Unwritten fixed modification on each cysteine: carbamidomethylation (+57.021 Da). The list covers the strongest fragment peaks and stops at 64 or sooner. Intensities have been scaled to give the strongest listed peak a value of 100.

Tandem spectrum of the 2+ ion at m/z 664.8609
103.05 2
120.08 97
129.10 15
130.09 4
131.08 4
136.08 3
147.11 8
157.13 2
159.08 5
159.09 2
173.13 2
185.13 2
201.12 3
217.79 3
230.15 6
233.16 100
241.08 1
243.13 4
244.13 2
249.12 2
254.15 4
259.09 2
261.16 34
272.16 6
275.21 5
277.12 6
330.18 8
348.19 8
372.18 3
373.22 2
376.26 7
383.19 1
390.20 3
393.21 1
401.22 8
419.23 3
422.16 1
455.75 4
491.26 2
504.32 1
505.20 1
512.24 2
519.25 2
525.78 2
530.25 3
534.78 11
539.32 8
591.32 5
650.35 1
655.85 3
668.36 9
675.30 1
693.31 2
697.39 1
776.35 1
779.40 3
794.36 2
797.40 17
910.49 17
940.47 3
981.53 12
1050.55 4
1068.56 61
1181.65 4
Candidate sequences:
  FLSALEEYTKK, 99%
Modifications: none
Theoretical neutral mass: 1327.7024 Da
Mass error: +3.7 ppm
Explained intensity: 93%
Cleavages seen: 10 of 10
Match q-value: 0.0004
From protein: Apolipoprotein A-I (APOA1, P02647)
Residues: 253-263
Measured neutral mass: 1327.707 Da
Cleavage: one end was not made by the enzyme
Explained peaks:
103.05 2 unknown
120.08 97 imm(F)
129.10 15 y1-H2O
130.09 4 y1-NH3
131.08 4 int(SA-CO)
136.08 3 imm(Y)
147.11 8 y1
157.13 2 int(AL-CO)
159.08 5 int(SA)
159.09 2 unknown
173.13 2 int(LS-CO)
185.13 2 int(AL)
201.12 3 int(LS)
217.79 3 unknown
230.15 6 int(TK)
233.16 100 a2
241.08 1 int(EE-H2O)
243.13 4 int(LE)
244.13 2 unknown
249.12 2 unknown
254.15 4 int(LSA-H2O)
259.09 2 int(EE)
261.16 34 b2
272.16 6 int(LSA)
275.21 5 y2
277.12 6 unknown
330.18 8 b3-H2O
348.19 8 b3
372.18 3 int(LEE)
373.22 2 unknown
376.26 7 y3
383.19 1 unknown
390.20 3 y6-H2O++
393.21 1 int(YTK)
401.22 8 b4-H2O
419.23 3 b4
422.16 1 int(EEY)
455.75 4 y7++
491.26 2 y8++
504.32 1 unknown
505.20 1 unknown
512.24 2 unknown
519.25 2 unknown
525.78 2 y9-H2O++
530.25 3 unknown
534.78 11 y9++
539.32 8 y4
591.32 5 y10++
650.35 1 y5-H2O
655.85 3 prec-H2O++
668.36 9 y5
675.30 1 unknown
693.31 2 unknown
697.39 1 unknown
776.35 1 unknown
779.40 3 y6-H2O
794.36 2 unknown
797.40 17 y6
910.49 17 y7
940.47 3 unknown
981.53 12 y8
1050.55 4 y9-H2O
1068.56 61 y9
1181.65 4 y10

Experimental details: Organism of origin: Homo sapiens. The sample: material: HDL from plasma; clinical group: hemodialysis, non-diabetic. Digest: trypsin. Instrument of acquisition: Q Exactive.